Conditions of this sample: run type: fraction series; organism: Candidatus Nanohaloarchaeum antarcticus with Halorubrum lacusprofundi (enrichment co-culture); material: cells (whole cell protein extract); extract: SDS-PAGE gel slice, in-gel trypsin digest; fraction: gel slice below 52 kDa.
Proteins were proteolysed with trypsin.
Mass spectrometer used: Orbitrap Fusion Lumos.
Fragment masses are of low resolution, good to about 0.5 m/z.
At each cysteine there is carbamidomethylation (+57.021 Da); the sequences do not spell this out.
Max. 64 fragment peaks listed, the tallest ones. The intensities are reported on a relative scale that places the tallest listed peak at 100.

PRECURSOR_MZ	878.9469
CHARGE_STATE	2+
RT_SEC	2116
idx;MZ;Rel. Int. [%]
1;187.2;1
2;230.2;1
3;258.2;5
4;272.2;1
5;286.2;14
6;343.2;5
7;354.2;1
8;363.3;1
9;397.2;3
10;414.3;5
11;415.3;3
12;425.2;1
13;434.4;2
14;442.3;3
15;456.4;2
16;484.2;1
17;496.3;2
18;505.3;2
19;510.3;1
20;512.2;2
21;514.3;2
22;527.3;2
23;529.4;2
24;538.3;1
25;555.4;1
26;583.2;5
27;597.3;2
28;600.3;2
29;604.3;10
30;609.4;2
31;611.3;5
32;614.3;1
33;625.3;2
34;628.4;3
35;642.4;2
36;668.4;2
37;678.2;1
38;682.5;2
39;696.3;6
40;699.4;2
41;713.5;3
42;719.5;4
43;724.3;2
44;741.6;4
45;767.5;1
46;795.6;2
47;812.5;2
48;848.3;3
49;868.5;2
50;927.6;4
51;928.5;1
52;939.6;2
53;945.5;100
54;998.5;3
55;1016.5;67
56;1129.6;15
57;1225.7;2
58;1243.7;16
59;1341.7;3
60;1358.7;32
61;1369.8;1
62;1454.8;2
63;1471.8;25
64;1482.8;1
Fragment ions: [(505.3, "y5"), (604.3, "y6"), (719.5, "y7"), (848.3, "y8"), (945.5, "y9"), (1016.5, "y10"), (1129.6, "y11"), (1243.7, "y12"), (1358.7, "y13"), (1471.8, "y14"), (286.2, "b2"), (514.3, "b4"), (628.4, "b5"), (741.6, "b6"), (812.5, "b7"), (927.6, "y9-H2O"), (998.5, "y10-H2O"), (1341.7, "y13-NH3"), (1454.8, "y14-NH3"), (496.3, "b4-H2O"), (611.3, "b5-NH3"), (724.3, "b6-NH3"), (713.5, "a6")]
Sequence: VWIDNLAPEDVAASTR
P(correct): 0.99
Lower-ranked matches: nothing close
Molecular formula: C77H121N21O26 | Monoisotopic mass: 1755.8792 Da | Matched intensity: 79% | Backbone bonds with an ion: 10 of 15 | Measured neutral mass: 1755.879 Da | Order not shown by the fragments: V1-W2, A12-R16